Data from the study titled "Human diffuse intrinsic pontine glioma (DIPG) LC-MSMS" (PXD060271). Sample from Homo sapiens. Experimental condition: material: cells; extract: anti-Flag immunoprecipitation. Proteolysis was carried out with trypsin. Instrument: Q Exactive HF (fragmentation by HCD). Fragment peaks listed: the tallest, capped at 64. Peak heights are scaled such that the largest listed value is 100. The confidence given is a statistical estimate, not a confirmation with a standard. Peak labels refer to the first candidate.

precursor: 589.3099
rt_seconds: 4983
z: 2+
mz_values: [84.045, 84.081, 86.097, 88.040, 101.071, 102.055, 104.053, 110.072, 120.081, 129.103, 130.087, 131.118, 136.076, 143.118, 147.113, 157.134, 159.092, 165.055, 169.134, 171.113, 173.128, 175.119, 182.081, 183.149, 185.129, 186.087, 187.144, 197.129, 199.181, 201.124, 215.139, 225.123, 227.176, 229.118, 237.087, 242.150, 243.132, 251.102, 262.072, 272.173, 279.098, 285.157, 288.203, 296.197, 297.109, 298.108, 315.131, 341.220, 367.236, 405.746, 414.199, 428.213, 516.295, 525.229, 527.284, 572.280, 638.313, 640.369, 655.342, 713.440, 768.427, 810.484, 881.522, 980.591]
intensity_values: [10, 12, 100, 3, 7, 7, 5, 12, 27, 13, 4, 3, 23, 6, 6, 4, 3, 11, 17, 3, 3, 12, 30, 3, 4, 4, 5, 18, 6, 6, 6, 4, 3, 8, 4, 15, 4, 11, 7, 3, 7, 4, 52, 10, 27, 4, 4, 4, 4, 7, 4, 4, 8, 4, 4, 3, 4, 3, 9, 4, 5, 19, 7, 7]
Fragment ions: y1 +Y at 182.081, y2 +D at 297.109, b2 +LQ at 242.150, b3 +V at 341.220, b6 +GQE at 655.342, b7 +L at 768.427, y2-H2O at 279.098, b2-NH3 at 225.123, b6-NH3 at 638.313, internal QVG at 285.157, internal GQE at 315.131, internal VGQE at 414.199, internal GQEL at 428.213, imm E-H2O at 84.045, imm L/I at 86.097, imm D at 88.040, imm Q at 101.071, imm E at 102.055, imm Y at 136.076
Candidate: LQVGQELIDY
Confidence: high
Modifications: none | Calculated monoisotopic mass: 1176.6027 Da | Intensity explained: 42% | Backbone bonds with an ion: 6 of 9 | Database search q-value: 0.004 | Protein match: CLIP-associating protein 1 (CLASP1, Q7Z460) | Organism: Homo sapiens | Peptide ends: one end was not made by the enzyme